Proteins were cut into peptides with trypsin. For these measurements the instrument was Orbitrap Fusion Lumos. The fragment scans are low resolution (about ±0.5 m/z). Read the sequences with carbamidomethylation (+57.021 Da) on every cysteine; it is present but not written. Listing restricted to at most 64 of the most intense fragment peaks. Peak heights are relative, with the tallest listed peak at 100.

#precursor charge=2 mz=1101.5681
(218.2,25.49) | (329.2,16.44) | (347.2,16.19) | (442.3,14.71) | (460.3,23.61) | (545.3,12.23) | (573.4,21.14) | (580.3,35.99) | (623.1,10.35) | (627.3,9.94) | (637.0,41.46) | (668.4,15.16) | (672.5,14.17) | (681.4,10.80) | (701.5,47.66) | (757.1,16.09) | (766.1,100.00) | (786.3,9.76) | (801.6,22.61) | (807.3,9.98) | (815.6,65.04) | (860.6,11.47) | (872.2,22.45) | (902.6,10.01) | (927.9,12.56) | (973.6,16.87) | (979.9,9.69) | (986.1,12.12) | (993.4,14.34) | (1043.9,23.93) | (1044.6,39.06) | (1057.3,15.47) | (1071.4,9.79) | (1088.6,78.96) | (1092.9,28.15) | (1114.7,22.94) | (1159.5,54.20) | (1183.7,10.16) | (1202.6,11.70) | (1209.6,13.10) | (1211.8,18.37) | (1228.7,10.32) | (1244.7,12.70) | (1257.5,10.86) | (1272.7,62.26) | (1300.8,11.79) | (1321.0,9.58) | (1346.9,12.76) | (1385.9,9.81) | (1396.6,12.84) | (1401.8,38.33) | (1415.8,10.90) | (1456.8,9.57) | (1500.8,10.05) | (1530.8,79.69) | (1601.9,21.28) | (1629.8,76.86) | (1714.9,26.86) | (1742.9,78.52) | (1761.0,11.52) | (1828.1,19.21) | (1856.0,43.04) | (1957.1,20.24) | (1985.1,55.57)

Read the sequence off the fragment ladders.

The precursor at m/z 1101.5681, charge 2+, has a neutral mass of 2201.122 Da.

Starting from water plus a proton (19.018), the y series reads from the C-terminus:
y2 218.2: +199.2 = a gap that fits A + K/Q (order open)
y3 347.2: +129.0 = E
y4 460.3: +113.1 = L/I
y5 573.4: +113.1 = L/I
y6 672.5: +99.1 = V
y7 801.6: +129.1 = E
y? 1114.7: +313.1 = residues left unassigned
y? 1300.8: +186.1 = a gap that fits W, or A + D, or E + G, or S + V (order open)
y? 1761.0: +460.2 = residues left unassigned
Delta (MH+ - last y): 441.1 = residues left unassigned

b ions read from the N-terminal end; the starting point is a proton (1.007):
b? 329.2: +328.2 = residues left unassigned
b? 442.3: +113.1 = L/I
b? 668.4: +226.1 = a gap that fits E + P, or L/I + L/I (order open)
b? 815.6: +147.2 = F
b? 902.6: +87.0 = S
b? 973.6: +71.0 = A
b? 1088.6: +115.0 = D
b? 1159.5: +70.9 = A
b? 1272.7: +113.2 = L/I
b? 1401.8: +129.1 = E
b? 1530.8: +129.0 = E
b? 1629.8: +99.0 = V
b? 1742.9: +113.1 = L/I
b? 1856.0: +113.1 = L/I
b? 1985.1: +129.1 = E
From the last b ion to the whole peptide (MH+ - H2O): 199.0 = a gap that fits A + K/Q (order open)

Together the steps give [328.2 Da]L[226.1 Da]FSADALEEVLLE[199.2 Da], with each open stretch written as its mass. Any L could be I.

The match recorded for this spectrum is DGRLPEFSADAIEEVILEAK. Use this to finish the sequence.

The gap of 328.2 is DGR, calculated 328.150.
The gap of 226.1 is PE, calculated 226.095.
The gap of 199.2 is AK, calculated 199.132.
Whole peptide: calculated 2201.122 Da, measured 2201.122.

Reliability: high, 99%
Explained peaks:
- 766.1: b14(2+)
- 1530.8: b14
- 1088.6: b10
- 1742.9: b16
- 1629.8: b15
- 815.6: b7
- 1272.7: b12
- 1985.1: b18
- 1159.5: b11
- 701.5: b13(2+)
- 1856.0: b17
- 637.0: b12(2+)
- 1401.8: b13
- 580.3: b11(2+)
- 1092.9: p-H2O(2+)
- 1714.9: a16
- 218.2: y2
- 460.3: y4
- 1114.7: y10
- 801.6: y7
- 872.2: b16(2+) or y16-H2O(2+)
- 1601.9: a15
- 573.4: y5
- 973.6: b9
- 329.2: b3
- 347.2: y3
- 668.4: b6
- 442.3: b4
- 672.5: y6
- 1244.7: a12
- 1300.8: y12
- 1761.0: y16
- 902.6: b8